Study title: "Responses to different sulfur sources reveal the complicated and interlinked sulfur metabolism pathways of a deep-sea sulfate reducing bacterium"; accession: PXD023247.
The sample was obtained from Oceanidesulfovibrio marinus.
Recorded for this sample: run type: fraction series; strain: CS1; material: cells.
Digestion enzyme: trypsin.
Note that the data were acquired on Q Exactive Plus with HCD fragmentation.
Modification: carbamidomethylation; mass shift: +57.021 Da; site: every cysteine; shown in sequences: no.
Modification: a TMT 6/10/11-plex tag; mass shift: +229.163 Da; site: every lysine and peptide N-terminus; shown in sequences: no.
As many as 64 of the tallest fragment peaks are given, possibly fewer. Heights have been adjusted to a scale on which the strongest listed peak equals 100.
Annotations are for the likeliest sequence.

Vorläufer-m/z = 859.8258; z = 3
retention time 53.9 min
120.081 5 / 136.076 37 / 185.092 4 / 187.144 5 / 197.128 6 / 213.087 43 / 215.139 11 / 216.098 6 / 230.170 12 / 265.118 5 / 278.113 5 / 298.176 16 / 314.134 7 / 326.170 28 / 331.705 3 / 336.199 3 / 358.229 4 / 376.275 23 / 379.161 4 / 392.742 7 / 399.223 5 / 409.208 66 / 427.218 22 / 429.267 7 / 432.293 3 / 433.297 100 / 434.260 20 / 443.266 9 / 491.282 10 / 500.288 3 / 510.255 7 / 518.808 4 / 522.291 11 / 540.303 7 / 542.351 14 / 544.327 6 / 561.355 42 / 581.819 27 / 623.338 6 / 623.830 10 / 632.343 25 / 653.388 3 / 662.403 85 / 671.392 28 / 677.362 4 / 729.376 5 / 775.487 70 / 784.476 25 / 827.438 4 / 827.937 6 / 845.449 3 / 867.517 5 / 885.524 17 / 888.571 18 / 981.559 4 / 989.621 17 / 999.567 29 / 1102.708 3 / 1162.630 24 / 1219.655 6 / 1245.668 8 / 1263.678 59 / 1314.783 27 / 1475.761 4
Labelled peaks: 376.275 is y1 +K; 433.297 is y2 +G; 561.355 is y3 +Q; 662.403 is y4 +T; 331.705 is y4(2+); 775.487 is y5 +I; 888.571 is y6 +I; 989.621 is y7 +T; 1102.708 is y8 +I; 1314.783 is y10 +PD; 358.229 is b1 +Q; 429.267 is b2 +A; 542.351 is b3 +L; 671.392 is b4 +E; 784.476 is b5 +L; 885.524 is b6 +T; 999.567 is b7 +N; 1162.630 is b8 +Y; 1263.678 is b9 +T; 1475.761 is b11 +PD; 544.327 is y3-17; 653.388 is b4-18; 867.517 is b6-18; 981.559 is b7-18; 1245.668 is b9-18; 185.092 is int PD-28; 187.144 is int LT-28; 197.128 is int LT-18; 213.087 is int PD; 215.139 is int LT; 216.098 is int TN; 265.118 is int YT; 278.113 is int NY; 314.134 is int TPD; 326.170 is int PDI; 379.161 is int TNY; 427.218 is int TPDI; 540.303 is int PDITI; 136.076 is imm(Y); 230.170 is cleaved tag
Leading candidate: QALELTNYTPDITIITQGK - very strong
PTMs: only the fixed ones
Monoisotopic mass: 2576.4467 Da
Bond coverage: 17 of 18
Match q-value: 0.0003
From protein: NAD(P)/FAD-dependent oxidoreductase (DQK91_07095, A0A6P1ZLX6)
Taxon: Oceanidesulfovibrio marinus
Peptide ends: one end was not made by the enzyme
Stretches of unproven order: P10-D11